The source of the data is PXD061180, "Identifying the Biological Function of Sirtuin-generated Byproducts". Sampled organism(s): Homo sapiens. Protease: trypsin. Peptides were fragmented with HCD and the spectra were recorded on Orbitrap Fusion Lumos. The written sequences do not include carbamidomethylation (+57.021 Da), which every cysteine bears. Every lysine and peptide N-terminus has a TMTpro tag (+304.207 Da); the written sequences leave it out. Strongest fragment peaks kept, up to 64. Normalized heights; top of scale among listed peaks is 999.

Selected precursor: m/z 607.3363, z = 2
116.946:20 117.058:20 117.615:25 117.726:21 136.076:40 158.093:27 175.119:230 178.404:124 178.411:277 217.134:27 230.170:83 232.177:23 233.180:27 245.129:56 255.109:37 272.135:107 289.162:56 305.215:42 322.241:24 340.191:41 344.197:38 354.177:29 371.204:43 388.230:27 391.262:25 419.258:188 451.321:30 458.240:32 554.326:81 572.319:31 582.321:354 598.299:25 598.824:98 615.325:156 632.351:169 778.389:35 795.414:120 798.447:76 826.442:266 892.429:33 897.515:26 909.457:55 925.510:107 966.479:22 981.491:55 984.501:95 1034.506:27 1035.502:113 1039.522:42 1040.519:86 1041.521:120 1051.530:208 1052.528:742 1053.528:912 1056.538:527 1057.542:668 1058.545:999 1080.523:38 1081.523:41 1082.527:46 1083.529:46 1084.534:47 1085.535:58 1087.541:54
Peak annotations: 136.076: Imm-Y, 158.093: y1-NH3, 175.119: y1, 272.135: y2-NH3, 289.162: y2, 305.215: whole tag, 344.197: int(PFV), 371.204: y3-NH3, 388.230: y3, 391.262: a1, 419.258: b1, 458.240: int(PFVN), 554.326: a2, 582.321: b2, 598.824: prec-NH3²⁺, 615.325: y5-NH3, 632.351: y5, 778.389: y6-NH3, 795.414: y6, 798.447: a4, 826.442: b4, 897.515: a5, 925.510: b5
Peptide call: NYPFVNR
Certainty: 99%
Elemental formula: C50[13C]7H85N13[15N]2O14 | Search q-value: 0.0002 | Protein: Telomeric repeat-binding factor 2 (TERF2, Q15554) | Residues: 518-524 | Precursor neutral mass: 1212.658 Da